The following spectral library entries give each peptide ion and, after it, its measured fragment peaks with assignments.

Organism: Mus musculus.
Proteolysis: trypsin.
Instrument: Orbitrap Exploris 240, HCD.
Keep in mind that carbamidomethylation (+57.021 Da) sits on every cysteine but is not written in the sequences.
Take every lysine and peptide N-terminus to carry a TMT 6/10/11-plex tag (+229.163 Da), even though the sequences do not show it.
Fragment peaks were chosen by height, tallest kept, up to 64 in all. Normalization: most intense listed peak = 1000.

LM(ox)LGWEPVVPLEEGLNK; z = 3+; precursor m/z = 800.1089
120.079  287
133.041  54
159.089  195 (imm(W))
169.131  343 (int PV-CO)
183.146  459 (int PL-CO)
197.125  274 (int PV)
211.141  257 (int PL)
215.136  65 (int LE-CO)
228.106  50
230.166  458 (whole tag)
231.109  73
243.130  55 (int LE)
296.192  62 (int PVV)
340.182  202 (int PLE)
343.249  91 (b1)
376.270  415 (y1)
423.735  79
426.285  52 (b2-CH4SO)
469.222  60 (int PLEE)
473.286  54 (y2-NH3)
473.323  907
490.282  152 (b2)
490.312  560 (y2)
539.368  79 (b3-CH4SO)
564.821  71 (y8++)
568.277  108
577.283  82
586.406  148
596.388  141 (b4-CH4SO)
603.363  91 (b3)
603.400  142
605.342  151 (y9-H2O++)
610.821  57
611.328  64
660.382  281 (b4)
660.416  407 (y4)
754.469  149
771.441  63 (y5-H2O)
777.386  306
782.461  187 (b5-CH4SO)
789.454  370 (y5)
818.467  89 (a5)
846.458  393 (b5)
883.511  121
900.483  70 (y6-H2O)
905.443  384
911.504  515 (b6-CH4SO)
918.494  332 (y6)
947.506  86 (a6)
975.501  1000 (b6)
1008.556  90 (b7-CH4SO)
1031.576  168 (y7)
1052.509  145
1072.548  49 (b7)
1079.627  93
1107.622  163 (b8-CH4SO)
1111.613  63
1128.627  626 (y8)
1135.546  158
1143.629  92 (a8)
1153.552  105
1171.620  237 (b8)
1206.687  78 (b9-CH4SO)
1270.685  108 (b9)
Confidence: 99%

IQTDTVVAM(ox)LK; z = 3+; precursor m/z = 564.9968
110.070  73
120.079  38
138.053  188
143.116  38 (int VA-CO)
155.079  68
169.131  32
171.111  35 (int VA)
199.068  42 (int TD-H2O)
202.050  41
217.079  35 (int TD)
219.077  77 (int AM(ox))
228.107  66
230.166  318 (whole tag)
233.128  43
236.157  35
238.115  223
277.674  31
286.698  33 (y3-CH4SO++)
315.254  47 (a1)
318.697  46 (y3++)
322.216  59
343.249  157 (b1)
376.270  688 (y1)
376.706  48
385.710  98
386.254  31
394.716  92
421.245  55
435.244  40
444.793  115
471.306  273 (b2)
489.352  644 (y2)
499.337  74
528.855  100
542.851  89
545.364  50
554.340  29 (b3-H2O)
572.352  128 (b3)
572.389  348 (y3-CH4SO)
593.375  34
607.373  107
610.849  30
616.401  54
635.883  234
636.385  296 (y3)
643.424  563 (y4-CH4SO)
678.928  30
687.376  818 (b4)
687.426  32
707.420  188 (y4)
742.490  145 (y5-CH4SO)
744.393  144
760.429  127 (a5)
770.412  499 (b5-H2O)
787.420  49
788.422  1000 (b5)
806.488  44 (y5)
843.465  31
859.494  142 (a6)
869.480  130 (b6-H2O)
887.415  34
887.489  669 (b6)
888.569  30
986.554  122 (b7)
Confidence: 99%

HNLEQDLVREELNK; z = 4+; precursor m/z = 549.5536
110.070  432 (imm(H))
120.079  148
136.074  343
167.090  88
170.118  133
173.147  53
175.116  69
176.157  86
184.115  173 (b1++)
188.156  84
201.120  77
227.138  66
228.102  82
230.166  1000 (whole tag)
241.136  820 (b2++)
244.089  60 (int QD)
248.177  186
275.167  266
283.680  373
297.678  155 (b3++)
339.229  125 (a1)
357.171  65 (int NLE)
362.198  127 (b4++)
367.223  739 (b1)
376.270  580 (y1)
421.541  60
447.305  102
448.795  92
453.270  98 (a2)
473.285  90 (y2-NH3)
481.265  995 (b2)
489.352  62
490.311  276 (y2)
499.318  134
509.290  63 (y6++)
527.828  222
540.835  78
544.321  62
558.824  263 (y7++)
566.352  108 (a3)
594.348  175 (b3)
603.392  186 (y3)
615.365  458 (y8++)
664.365  60 (y9-NH3++)
672.877  459 (y9++)
723.382  173 (b10-H2O++)
727.899  78 (y10-H2O++)
728.393  316 (y10-NH3++)
732.433  75 (y4)
736.905  435 (y10++)
741.420  56
783.908  136
792.418  100 (y11-H2O++)
801.425  199 (y11++)
861.473  97 (y5)
869.517  61
940.552  348
941.550  652
943.559  376
1000.546  92 (y6-NH3)
1072.598  60
1315.680  75
1317.690  64 (b9-NH3)
1445.733  61
Confidence: 99%

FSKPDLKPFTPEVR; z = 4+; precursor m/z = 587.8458
110.070  131
116.069  83
120.079  96 (imm(F))
158.090  101 (y1-NH3)
175.116  697 (y1)
227.099  123 (int PE)
228.104  186
230.166  829 (whole tag)
248.177  91
257.157  116 (y2-NH3)
258.152  100
274.183  1000 (y2)
376.270  211
377.233  96 (b1)
386.254  92
397.264  108
411.262  217 (b3++)
464.261  107 (b2)
483.248  136 (y4-NH3)
489.353  92
492.650  129
500.274  146 (y4)
501.980  264 (b7+++)
517.300  750 (b5++)
544.283  147
567.308  344
582.354  89
583.355  119 (b9+++)
583.688  144 (b9+++ iso1)
600.824  101
601.320  135 (y5)
602.697  136
607.702  210
611.031  115
617.034  203 (b10+++)
657.367  135 (int SKPD)
658.390  414 (y9++)
659.910  83
663.393  120
664.392  126
673.406  106
673.905  130
674.405  178
683.068  117
692.398  283 (b12+++)
725.078  84
730.751  266
731.083  649
752.468  110 (b7++)
764.426  173 (y11++)
821.516  102 (b3)
845.437  731 (y7)
875.470  109
876.464  174
879.476  99
959.535  123
1009.050  116
1016.556  174
1017.558  265
1020.564  185
1033.590  98 (b5)
1157.651  159
1370.724  108
1527.853  94 (y11)
Confidence: 99%

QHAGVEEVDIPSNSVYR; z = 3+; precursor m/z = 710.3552
110.070  141 (imm(H))
136.074  184 (imm(Y))
159.089  122
173.126  92
175.116  232 (y1)
201.120  90
230.166  396 (whole tag)
234.147  97
248.144  138 (b2++)
248.177  481
283.662  139 (b3++)
312.172  550 (b4++)
331.212  84
347.708  341
358.224  98 (b1)
361.705  228 (b5++)
376.270  200
386.161  74 (int PSNS)
402.285  107
415.750  93
426.226  418 (b6++)
477.316  121
488.738  133
490.746  389 (b7++)
495.279  264 (b2)
501.316  116
502.734  78
502.780  424
515.314  233
521.261  87
534.336  378
552.766  313
557.856  196
566.316  199 (b3)
566.763  403
571.854  87
597.792  186 (b9++)
623.336  214 (b4)
634.297  203
648.292  225 (int PSNSVY)
667.836  338
694.410  93 (a5)
694.624  209
694.874  90
715.371  72
716.415  72
720.412  459
722.403  160 (b5)
725.344  260 (y6)
768.863  96
813.468  74
817.388  254
822.396  1000 (y7)
830.494  97
833.498  83
851.444  135 (b6)
935.479  280 (y8)
980.485  125 (b7)
986.992  85
1050.506  181 (y9)
1132.519  92
1194.578  117 (b9)
1267.584  104
1380.671  92
Confidence: 99%

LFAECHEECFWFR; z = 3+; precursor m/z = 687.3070
110.070  1000 (imm(H))
112.085  26 (imm(R-NH3))
116.015  24
116.069  21
120.079  196 (imm(F))
133.041  195 (imm(C(cam)))
136.074  24
158.090  28 (y1-NH3)
159.089  112 (imm(W))
175.116  161 (y1)
190.095  24
230.166  132 (whole tag)
239.110  27 (int HE-CO)
249.095  19 (int HE-H2O)
253.071  23
267.105  37 (int HE)
270.096  29 (int CH-CO)
280.107  32 (int CF-CO)
290.076  35 (int EC)
298.092  45 (int CH)
305.156  56 (y2-NH3)
306.155  39 (int FW-CO)
308.101  35 (int CF)
315.254  57 (a1)
322.182  57 (y2)
334.150  37 (int FW)
343.249  141 (b1)
376.269  21
401.106  39 (int EEC-H2O)
419.115  34 (int EEC)
427.133  21 (int ECH)
437.143  32 (int ECF)
462.321  31 (a2)
474.206  25
480.245  51
490.315  208 (b2)
491.232  44 (y3-NH3)
494.242  45 (b6++)
508.259  62 (y3)
533.357  35 (a3)
544.766  30
556.174  22 (int ECHE)
558.762  71 (b7++)
561.351  276 (b3)
605.749  36 (y8++)
623.282  72 (b8++)
655.325  77 (y4)
657.792  30
662.397  122 (a4)
690.391  447 (b4)
703.297  23 (b9++)
703.797  23 (b9++ iso1)
707.418  36
759.411  99
815.352  152 (y5)
822.425  188 (a5)
850.419  294 (b5)
926.382  41 (y6-H2O)
944.392  228 (y6)
1055.422  61 (y7-H2O)
1073.432  257 (y7)
1210.489  66 (y8)
1370.514  22 (y9)
1371.515  24 (y9 iso1)
Confidence: 99%